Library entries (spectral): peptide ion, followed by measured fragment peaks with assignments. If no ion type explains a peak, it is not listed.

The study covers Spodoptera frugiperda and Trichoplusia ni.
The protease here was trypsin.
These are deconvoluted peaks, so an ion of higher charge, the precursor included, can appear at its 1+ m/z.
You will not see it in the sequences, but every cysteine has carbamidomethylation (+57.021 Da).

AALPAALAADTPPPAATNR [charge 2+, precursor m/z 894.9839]
169.098 0.083 int. PA
240.135 0.246 int. PAA
325.223 0.094 a4
353.217 0.088 b4
424.256 0.241 b5
495.293 0.237 b6
608.369 0.057 b7
726.392 0.080 y7
806.421 0.078 y8-NH3
823.445 1.000 y8
924.492 0.523 y9
1039.513 0.296 y10
1110.564 0.482 y11
1181.593 0.832 y12
1294.674 0.216 y13
1533.813 0.103 y16
Estimated probability: 0.99

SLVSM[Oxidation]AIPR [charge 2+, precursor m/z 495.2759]
173.129 0.875 a2
175.119 0.093 y1
187.108 0.048 int. VS
201.124 0.678 b2
235.076 0.023 int. SM[Oxidation]
255.145 0.080 y2-NH3
272.172 0.423 y2
300.192 0.050 b3
306.114 0.035 int. SM[Oxidation]A
313.685 0.043 y6-CH4SO++
345.685 0.113 y6++
385.258 0.086 y3
395.219 0.085 y7++
456.292 0.230 y4
539.330 0.092 y5-CH4SO
603.330 0.184 y5
626.362 0.713 y6-CH4SO
690.360 1.000 y6
725.430 0.520 y7-CH4SO
789.428 0.476 y7
Estimated probability: 0.99

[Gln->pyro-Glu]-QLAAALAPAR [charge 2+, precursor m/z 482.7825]
143.083 0.048 int. AA
175.119 0.621 y1
197.127 0.067 a2
268.167 0.221 a3
296.160 0.630 b3
326.182 0.159 y3-NH3
339.202 0.163 a4
343.209 0.424 y3
367.197 0.663 b4
414.246 0.764 y4
438.236 0.368 b5
527.330 1.000 y5
598.368 0.831 y6
669.401 0.217 y7
Estimated probability: 0.99

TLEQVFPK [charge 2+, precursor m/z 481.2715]
120.081 0.063 imm(F)
129.103 0.052 y1-H2O
130.086 0.042 y1-NH3
147.113 0.083 y1
187.144 1.000 a2
197.129 0.029 b2-H2O
215.139 0.197 b2
226.153 0.051 y2-H2O
240.098 0.043 int. EQ-H2O
243.134 0.027 int. LE
244.166 0.425 y2
258.109 0.090 int. EQ
339.166 0.129 int. EQV-H2O
357.177 0.153 int. EQV
371.194 0.025 int. LEQ
373.224 0.012 y3-H2O
375.205 0.012 int. QVF
391.235 0.225 y3
472.242 0.015 b4
490.301 0.056 y4
504.244 0.037 int. EQVF
601.334 0.047 y5-NH3
618.363 0.115 y5
729.392 0.106 y6-H2O
747.404 0.688 y6
860.496 0.064 y7
Estimated probability: 0.99